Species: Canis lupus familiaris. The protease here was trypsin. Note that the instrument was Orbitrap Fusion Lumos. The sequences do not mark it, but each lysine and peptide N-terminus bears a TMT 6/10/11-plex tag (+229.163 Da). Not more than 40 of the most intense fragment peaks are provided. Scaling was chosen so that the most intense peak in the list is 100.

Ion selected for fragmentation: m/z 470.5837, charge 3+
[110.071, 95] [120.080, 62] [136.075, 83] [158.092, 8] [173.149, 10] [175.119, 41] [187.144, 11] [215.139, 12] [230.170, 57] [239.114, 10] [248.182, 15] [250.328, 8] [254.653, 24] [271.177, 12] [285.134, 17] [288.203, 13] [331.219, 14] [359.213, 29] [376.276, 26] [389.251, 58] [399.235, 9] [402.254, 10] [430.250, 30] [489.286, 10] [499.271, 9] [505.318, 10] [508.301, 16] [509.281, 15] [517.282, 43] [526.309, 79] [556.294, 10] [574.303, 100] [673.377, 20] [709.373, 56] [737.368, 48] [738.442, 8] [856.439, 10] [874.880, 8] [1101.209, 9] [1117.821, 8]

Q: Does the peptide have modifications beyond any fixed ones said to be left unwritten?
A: Negative.

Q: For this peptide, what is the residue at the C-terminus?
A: R, arginine.

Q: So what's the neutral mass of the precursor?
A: By the relation M = (m/z − 1.00728) × 3, M is 1408.729 Da.

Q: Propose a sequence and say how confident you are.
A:
1. EASGYFHTLR - confident, 99%

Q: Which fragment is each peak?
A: 175.12 -> y1 | 288.20 -> y2 | 389.25 -> y3 | 526.31 -> y4 | 673.38 -> y5 | 359.21 -> b1 | 430.25 -> b2 | 517.28 -> b3 | 574.30 -> b4 | 737.37 -> b5 | 158.09 -> y1-NH3 | 271.18 -> y2-NH3 | 508.30 -> y4-H2O | 509.28 -> y4-NH3 | 254.65 -> y4-H2O²⁺ | 499.27 -> b3-H2O | 556.29 -> b4-H2O | 331.22 -> a1 | 402.25 -> a2 | 489.29 -> a3 | 709.37 -> a5 | 187.14 -> internal TL-CO | 215.14 -> internal TL | 239.11 -> internal HT | 285.13 -> internal FH | 110.07 -> imm H | 120.08 -> imm F | 136.08 -> imm Y | 230.17 -> tag ion

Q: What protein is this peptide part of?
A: Inositol polyphosphate-5-phosphatase F (INPP5F, A0A8I3P4E4), residues 714 to 723.

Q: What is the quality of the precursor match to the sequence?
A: Theoretical m/z 470.5840; mass error -0.7 ppm.

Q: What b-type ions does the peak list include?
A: b1, b2, b3, b4 and b5.